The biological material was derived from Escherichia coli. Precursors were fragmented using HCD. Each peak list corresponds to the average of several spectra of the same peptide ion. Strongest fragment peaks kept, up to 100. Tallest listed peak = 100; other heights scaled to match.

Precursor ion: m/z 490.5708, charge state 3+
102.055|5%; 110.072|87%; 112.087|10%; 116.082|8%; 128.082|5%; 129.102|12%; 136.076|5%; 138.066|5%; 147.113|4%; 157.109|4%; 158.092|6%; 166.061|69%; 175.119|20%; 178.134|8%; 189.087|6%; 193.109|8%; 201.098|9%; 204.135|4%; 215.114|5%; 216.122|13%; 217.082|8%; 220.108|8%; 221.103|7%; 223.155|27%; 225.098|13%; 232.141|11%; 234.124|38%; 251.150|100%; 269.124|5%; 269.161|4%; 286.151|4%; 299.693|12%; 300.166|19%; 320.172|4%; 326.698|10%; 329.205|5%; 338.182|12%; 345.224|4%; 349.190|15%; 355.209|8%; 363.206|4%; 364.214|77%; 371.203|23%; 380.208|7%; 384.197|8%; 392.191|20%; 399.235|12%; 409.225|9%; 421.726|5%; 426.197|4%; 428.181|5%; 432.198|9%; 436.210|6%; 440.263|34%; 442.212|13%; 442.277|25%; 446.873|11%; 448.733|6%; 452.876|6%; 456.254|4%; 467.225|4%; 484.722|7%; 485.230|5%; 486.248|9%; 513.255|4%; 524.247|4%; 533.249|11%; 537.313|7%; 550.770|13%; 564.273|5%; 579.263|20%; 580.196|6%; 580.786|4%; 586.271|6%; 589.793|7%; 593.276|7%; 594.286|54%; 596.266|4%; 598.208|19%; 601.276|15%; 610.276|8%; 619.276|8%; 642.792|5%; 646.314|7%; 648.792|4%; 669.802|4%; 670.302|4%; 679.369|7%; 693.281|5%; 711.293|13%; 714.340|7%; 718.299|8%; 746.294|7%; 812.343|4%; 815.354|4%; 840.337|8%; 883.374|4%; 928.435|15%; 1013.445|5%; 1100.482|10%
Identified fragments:
  102.055 imm(E)
  110.072 imm(H)
  112.087 imm(R-NH3)
  157.109 y1-H2O
  158.092 y1-NH3
  175.119 y1
  215.114 y2-NH3
  223.155 a2
  232.141 y2
  251.150 b2
  320.172 b3-H2O
  338.182 b3
  345.224 y3
  371.203 y6-H2O²⁺
  380.208 y6²⁺
  399.235 internal R[Dioxidation]PI
  442.277 y4
  452.876 y11³⁺
  456.254 internal R[Dioxidation]PIG
  467.225 b4
  596.266 b5
  601.276 y10-H2O²⁺
  610.276 y10²⁺
  669.802 y11-H2O²⁺
  670.302 y11-NH3²⁺
  693.281 b6-H2O
  711.293 b6
  812.343 a7
  840.337 b7
Sequences that fit:
1. IHSEEDER[Dioxidation]PIGR	0.99
Modified residues: dioxidation on R8
Calculated mass: 1468.6906 Da
Intensity explained: 36%
Protein: DNA-directed RNA polymerase subunit alpha (rpoA, P0A7Z4)
Organism: Escherichia coli
Order not shown by the fragments: none